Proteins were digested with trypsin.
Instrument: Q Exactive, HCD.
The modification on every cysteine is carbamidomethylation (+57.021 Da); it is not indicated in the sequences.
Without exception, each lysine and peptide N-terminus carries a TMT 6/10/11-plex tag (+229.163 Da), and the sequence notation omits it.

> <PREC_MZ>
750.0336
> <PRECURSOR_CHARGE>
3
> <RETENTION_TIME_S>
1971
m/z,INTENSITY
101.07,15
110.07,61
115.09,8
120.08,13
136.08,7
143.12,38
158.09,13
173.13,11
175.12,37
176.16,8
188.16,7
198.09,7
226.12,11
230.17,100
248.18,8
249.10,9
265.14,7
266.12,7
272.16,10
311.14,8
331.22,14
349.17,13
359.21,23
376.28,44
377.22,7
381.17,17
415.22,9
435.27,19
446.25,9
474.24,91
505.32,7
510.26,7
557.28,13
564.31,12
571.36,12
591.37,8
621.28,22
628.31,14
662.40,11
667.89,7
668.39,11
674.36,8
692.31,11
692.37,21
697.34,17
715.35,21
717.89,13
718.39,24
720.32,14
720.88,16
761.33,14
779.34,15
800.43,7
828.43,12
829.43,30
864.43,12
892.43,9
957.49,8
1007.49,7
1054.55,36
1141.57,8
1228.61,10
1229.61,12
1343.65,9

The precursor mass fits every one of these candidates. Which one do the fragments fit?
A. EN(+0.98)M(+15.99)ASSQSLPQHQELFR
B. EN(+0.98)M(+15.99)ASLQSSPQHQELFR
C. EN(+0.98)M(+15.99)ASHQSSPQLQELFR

Answer: B (EN(+0.98)M(+15.99)ASLQSSPQHQELFR).

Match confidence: 0.99
Annotated peaks:
mz,ion
101.07,imm. Q
110.07,imm. H
120.08,imm. F
158.09,y1-NH3+
175.12,y1+
226.12,PQ internal
230.17,intact tag
266.12,QH internal
272.16,ASL internal
331.22,a1+
359.21,b1+
415.22,y6++
435.27,y3+
446.25,a2+
474.24,b2+
557.28,b3-CH4SO+
564.31,y4+
621.28,b3+
628.31,b4-CH4SO+
674.36,y5-H2O+
692.31,b4+
692.37,y5+
715.35,b5-CH4SO+
761.33,b5-H2O+
779.34,b5+
828.43,b6-CH4SO+
829.43,y6+
864.43,a6+
892.43,b6+
957.49,y7+
1054.55,y8+
1141.57,y9+
1228.61,y10+
1229.61,y10+ isotope